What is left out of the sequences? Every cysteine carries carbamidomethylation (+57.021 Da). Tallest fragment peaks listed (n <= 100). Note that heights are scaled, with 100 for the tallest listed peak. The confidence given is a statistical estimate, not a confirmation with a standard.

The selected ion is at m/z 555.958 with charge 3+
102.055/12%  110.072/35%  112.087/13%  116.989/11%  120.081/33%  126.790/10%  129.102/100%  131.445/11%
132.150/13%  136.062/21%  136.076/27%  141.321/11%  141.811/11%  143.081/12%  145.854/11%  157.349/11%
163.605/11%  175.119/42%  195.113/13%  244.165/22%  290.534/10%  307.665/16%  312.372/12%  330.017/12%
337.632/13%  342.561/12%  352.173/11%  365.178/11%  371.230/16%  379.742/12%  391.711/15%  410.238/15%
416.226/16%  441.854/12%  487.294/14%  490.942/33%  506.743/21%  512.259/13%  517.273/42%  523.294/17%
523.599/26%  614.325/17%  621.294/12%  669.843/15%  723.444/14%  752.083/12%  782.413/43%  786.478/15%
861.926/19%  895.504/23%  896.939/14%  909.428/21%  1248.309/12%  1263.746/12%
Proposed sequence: none found

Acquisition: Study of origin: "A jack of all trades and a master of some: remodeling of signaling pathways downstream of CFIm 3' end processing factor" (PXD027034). Organism of origin: Homo sapiens. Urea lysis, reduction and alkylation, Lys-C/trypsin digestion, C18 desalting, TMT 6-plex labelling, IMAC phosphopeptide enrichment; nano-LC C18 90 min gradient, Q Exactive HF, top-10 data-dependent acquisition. The sample: material: cultured cells (cell line). Mass spectrometer used: Q Exactive HF.